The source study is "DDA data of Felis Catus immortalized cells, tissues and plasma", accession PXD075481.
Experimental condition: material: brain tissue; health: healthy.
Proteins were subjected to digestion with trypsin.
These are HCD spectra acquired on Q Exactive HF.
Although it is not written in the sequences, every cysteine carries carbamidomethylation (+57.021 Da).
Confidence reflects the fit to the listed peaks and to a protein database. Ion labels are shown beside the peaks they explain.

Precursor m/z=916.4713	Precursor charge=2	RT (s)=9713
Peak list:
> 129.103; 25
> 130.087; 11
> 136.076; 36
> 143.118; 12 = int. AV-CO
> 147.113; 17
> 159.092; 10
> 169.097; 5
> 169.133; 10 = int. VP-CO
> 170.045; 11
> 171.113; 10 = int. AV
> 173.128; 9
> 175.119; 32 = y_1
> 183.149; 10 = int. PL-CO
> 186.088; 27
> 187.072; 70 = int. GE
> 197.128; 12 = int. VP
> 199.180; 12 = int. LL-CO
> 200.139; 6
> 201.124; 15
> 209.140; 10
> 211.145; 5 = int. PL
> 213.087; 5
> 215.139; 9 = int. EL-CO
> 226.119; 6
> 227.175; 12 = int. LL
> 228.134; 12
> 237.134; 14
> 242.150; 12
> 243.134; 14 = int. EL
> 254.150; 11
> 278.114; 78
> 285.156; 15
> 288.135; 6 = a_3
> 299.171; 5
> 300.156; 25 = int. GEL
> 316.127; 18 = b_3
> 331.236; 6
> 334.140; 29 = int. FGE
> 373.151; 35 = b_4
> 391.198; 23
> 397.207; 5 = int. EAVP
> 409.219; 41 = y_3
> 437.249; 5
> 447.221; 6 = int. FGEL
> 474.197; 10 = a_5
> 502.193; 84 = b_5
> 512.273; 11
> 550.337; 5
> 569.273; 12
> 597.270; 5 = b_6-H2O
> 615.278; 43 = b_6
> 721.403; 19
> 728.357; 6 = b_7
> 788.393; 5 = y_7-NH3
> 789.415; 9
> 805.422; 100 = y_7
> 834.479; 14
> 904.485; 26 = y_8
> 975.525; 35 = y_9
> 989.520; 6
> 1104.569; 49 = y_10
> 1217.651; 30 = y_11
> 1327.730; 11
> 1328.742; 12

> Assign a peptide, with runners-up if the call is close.
[Gln->pyro-Glu]-QGFGELLEAVPLADSFR
Match probability: 0.99

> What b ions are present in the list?
b3, b4, b5, b6 and b7.

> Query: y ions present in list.
y1, y3, y7, y8, y9, y10 and y11.

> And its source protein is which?
DNA-(apurinic or apyrimidinic site) endonuclease (APEX1, A0ABI7XEN7), residues 352 to 368.